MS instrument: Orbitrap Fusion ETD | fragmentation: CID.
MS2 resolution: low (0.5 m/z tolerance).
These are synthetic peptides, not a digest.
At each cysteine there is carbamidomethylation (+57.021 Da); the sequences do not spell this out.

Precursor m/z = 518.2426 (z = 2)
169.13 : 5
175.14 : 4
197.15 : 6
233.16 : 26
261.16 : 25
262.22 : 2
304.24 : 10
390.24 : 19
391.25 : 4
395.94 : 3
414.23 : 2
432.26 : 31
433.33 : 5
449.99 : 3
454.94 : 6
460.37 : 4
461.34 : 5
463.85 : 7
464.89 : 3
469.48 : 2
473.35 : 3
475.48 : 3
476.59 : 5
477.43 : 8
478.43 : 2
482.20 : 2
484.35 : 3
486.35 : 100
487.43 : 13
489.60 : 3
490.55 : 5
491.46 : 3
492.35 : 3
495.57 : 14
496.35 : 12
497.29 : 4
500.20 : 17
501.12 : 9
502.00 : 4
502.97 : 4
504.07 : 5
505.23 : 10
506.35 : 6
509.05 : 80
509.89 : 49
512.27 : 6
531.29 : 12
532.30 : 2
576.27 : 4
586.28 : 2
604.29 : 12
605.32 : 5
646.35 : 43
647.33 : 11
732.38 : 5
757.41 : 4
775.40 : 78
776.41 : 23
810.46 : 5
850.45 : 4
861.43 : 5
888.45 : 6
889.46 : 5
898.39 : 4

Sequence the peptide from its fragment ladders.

Converting the precursor at m/z 518.2426 (2+) to neutral mass gives 1034.471 Da.

Beginning at water plus a proton (19.018), read the y ions from the C-terminus:
y1 175.14: +156.12 = R
y2 304.24: +129.10 = E
y3 432.26: +128.02 = K/Q
y4 531.29: +99.03 = V
y5 646.35: +115.06 = D
y6 775.40: +129.05 = E
y7 888.45: +113.05 = L/I
Going from the last y ion to the whole peptide (MH+): 147.03 = a gap consistent with F, or M(+15.99)

From the N-terminus, the b series, with one proton (1.007) as its origin:
b2 261.16: +260.15 = a gap consistent with E + M, or F + L/I, or L/I + M(+15.99), or P + Y
b3 390.24: +129.08 = E
b4 505.23: +114.99 = D
b5 604.29: +99.06 = V
b6 732.38: +128.09 = K/Q
b7 861.43: +129.05 = E
Between the last b ion and the whole peptide (MH+ - H2O): 156.04 = R

So far the sequence reads [147.03]LEDV(K/Q)ER, with masses in place of the unread parts. L stands for leucine or isoleucine, which have the same mass.

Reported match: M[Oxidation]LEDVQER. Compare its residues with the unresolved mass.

M[Oxidation] weighs 147.035, for the gap of 147.03.
Calculated mass 1034.470 Da; observed 1034.471 Da.

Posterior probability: 0.99
Peak assignments: 175.14 = y1, 304.24 = y2, 432.26 = y3, 531.29 = y4, 646.35 = y5, 775.40 = y6, 888.45 = y7, 261.16 = b2, 390.24 = b3, 505.23 = b4, 604.29 = b5, 732.38 = b6, 861.43 = b7, 414.23 = y3-H2O, 757.41 = y6-H2O, 586.28 = b5-H2O, 233.16 = a2, 576.27 = a5, 509.05 = precursor-H2O^2, 391.25 = b3 13C, 433.33 = y3 13C, 532.30 = y4 13C, 605.32 = b5 13C, 647.33 = y5 13C, 776.41 = y6 13C